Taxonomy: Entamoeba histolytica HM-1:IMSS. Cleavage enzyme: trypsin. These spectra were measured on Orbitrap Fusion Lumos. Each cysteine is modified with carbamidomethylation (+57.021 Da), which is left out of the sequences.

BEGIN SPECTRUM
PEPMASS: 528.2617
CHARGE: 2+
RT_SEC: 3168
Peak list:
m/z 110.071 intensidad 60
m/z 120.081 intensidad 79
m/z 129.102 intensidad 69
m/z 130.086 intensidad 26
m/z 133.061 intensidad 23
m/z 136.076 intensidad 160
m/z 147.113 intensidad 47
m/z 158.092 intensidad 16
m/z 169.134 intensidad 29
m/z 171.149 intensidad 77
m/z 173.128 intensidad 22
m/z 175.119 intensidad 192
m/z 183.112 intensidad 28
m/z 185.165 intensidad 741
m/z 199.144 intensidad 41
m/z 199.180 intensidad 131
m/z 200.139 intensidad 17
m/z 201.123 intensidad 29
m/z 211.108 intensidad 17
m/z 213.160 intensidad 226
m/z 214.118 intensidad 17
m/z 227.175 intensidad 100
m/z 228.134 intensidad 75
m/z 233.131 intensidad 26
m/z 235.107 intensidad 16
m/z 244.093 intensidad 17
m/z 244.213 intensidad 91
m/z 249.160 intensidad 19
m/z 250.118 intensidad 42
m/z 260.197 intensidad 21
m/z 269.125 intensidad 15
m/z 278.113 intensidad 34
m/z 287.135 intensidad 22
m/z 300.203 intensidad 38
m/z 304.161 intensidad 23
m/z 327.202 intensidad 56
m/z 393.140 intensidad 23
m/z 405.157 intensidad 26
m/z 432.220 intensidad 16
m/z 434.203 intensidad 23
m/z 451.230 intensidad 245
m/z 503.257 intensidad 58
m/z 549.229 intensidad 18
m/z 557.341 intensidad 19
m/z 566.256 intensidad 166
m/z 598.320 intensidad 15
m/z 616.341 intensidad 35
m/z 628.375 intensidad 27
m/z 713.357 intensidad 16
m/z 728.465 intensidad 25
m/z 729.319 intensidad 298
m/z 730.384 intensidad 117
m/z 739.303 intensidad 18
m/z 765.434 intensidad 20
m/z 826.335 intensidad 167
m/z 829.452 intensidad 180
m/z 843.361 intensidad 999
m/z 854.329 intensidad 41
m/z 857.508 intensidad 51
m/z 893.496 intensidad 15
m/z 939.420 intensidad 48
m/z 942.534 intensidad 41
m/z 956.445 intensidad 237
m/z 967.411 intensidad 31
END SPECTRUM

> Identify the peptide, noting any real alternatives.
VLNYDFER [99%]

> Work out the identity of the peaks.
120.081: imm(F), 136.076: imm(Y), 158.092: y_1-NH3, 175.119: y_1, 185.165: a_2, 200.139: int. LN-CO, 213.160: b_2, 228.134: int. LN, 250.118: int. NY-CO, 278.113: int. NY, 287.135: y_2-NH3, 304.161: y_2, 327.202: b_3, 393.140: int. NYD, 434.203: y_3-NH3, 451.230: y_3, 549.229: y_4-NH3, 566.256: y_4, 729.319: y_5, 826.335: y_6-NH3, 843.361: y_6, 939.420: y_7-NH3, 956.445: y_7